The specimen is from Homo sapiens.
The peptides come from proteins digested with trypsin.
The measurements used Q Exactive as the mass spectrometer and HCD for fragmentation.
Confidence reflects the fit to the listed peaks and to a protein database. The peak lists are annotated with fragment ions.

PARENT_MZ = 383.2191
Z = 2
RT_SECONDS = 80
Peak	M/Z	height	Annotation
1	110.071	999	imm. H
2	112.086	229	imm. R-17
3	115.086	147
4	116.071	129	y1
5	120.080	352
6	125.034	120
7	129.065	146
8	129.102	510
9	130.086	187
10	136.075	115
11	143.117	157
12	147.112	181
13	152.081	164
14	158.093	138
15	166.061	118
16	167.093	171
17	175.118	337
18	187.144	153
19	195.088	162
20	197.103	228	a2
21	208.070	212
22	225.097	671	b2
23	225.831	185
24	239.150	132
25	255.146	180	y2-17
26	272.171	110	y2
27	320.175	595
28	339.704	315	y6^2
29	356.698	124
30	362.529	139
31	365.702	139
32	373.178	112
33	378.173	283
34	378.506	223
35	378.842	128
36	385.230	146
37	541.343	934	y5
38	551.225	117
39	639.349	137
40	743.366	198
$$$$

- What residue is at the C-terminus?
  Proline (P).

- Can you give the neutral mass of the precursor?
  M = (m/z − 1.00728) × 2 = 764.424 Da.

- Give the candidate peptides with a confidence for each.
  #1 SHGLVRP: 95%

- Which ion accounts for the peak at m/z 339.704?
  The signal at m/z 339.704 is annotated y6^2: the last 6 residues (HGLVRP), charge 2+.

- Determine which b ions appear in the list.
  b2.

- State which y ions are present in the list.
  y1, y2, y5 and y6.